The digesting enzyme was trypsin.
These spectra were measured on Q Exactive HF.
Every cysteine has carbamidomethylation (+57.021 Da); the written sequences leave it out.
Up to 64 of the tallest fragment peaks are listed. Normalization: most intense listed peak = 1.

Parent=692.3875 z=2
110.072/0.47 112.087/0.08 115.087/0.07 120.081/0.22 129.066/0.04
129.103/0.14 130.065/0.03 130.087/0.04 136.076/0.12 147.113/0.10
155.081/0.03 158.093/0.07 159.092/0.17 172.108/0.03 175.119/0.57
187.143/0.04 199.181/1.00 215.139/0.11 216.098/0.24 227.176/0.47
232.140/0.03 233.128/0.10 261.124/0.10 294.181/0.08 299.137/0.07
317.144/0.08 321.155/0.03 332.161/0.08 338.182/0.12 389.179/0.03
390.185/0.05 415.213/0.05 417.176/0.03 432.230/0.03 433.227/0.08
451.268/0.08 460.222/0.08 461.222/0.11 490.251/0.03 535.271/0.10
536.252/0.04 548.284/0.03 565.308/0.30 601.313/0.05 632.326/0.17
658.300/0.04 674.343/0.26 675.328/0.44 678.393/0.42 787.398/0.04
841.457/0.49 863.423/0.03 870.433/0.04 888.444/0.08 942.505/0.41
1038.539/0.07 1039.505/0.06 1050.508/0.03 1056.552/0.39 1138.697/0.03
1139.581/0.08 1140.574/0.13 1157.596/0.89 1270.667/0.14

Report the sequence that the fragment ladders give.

The precursor is at m/z 692.3875, its charge is 2+, and its neutral mass is 1382.760 Da.

y ions: C-terminus first, starting mass water plus a proton (19.018):
y1 175.119: +156.101 = R
y2 338.182: +163.063 = Y
y3 451.268: +113.086 = L/I
y4 565.308: +114.040 = N
y5 678.393: +113.085 = L/I
y6 841.457: +163.064 = Y
y7 942.505: +101.048 = T
y8 1056.552: +114.047 = N
y9 1157.596: +101.044 = T
Delta (MH+ - last y): 226.17 = maybe L/I + L/I

Combined: <gap 226.17>TNTYLNLYR. These steps give only the mass of each gap. L stands for leucine or isoleucine, which have the same mass.

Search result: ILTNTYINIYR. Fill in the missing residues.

The gap of 226.17 is IL, calculated 226.168.
Peptide mass: 1382.756 Da (calculated).

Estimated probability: 0.99
Interpreted peaks:
ion	m/z
y1 +R	175.12
y2 +Y	338.18
y3 +I	451.27
y4 +N	565.31
y5 +I	678.39
y6 +Y	841.46
y7 +T	942.51
y8 +N	1056.55
y9 +T	1157.60
b2 +IL	227.18
y1-NH3	158.09
y2-NH3	321.16
y4-NH3	548.28
y8-H2O	1038.54
y9-H2O	1139.58
y9-NH3	1140.57
a2	199.18
int. LT-CO	187.14
int. LT	215.14
int. TN	216.10
int. TNT-H2O	299.14
int. TNT	317.14
imm. R-NH3	112.09
imm. Y	136.08